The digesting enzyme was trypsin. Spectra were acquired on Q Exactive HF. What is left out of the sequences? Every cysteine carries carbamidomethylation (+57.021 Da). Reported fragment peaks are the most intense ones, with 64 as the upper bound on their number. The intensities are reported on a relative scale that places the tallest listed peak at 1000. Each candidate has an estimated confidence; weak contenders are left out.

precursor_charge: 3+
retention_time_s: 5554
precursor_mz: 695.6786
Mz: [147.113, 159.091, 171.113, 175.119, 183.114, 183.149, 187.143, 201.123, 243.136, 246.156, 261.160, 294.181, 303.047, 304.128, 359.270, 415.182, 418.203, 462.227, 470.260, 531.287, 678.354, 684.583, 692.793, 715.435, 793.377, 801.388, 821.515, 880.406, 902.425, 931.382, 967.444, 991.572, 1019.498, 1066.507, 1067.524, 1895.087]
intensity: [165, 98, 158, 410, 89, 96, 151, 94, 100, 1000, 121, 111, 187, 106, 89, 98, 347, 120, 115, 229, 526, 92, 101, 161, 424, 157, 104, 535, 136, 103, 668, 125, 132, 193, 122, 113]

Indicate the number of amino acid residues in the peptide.
The peptide is 20 residues long.

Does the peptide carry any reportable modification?
No modifications to list.

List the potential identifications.
GILGYTEDAVVSSDFLGDAR
Probability: 99%

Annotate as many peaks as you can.
171.113 = b2, 175.119 = y1, 246.156 = y2, 261.160 = int. FL, 415.182 = int. EDAV, 418.203 = y4, 531.287 = y5, 678.354 = y6, 793.377 = y7, 880.406 = y8, 902.425 = b9-H2O, 967.444 = y9, 1019.498 = b10, 1066.507 = y10

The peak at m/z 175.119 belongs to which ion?
m/z 175.119 corresponds to y1, i.e. the last residue (R), charge 1+.

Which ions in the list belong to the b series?
b2 and b10.

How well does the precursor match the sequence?
With a calculated m/z of 695.6760, the error comes to +3.7 ppm.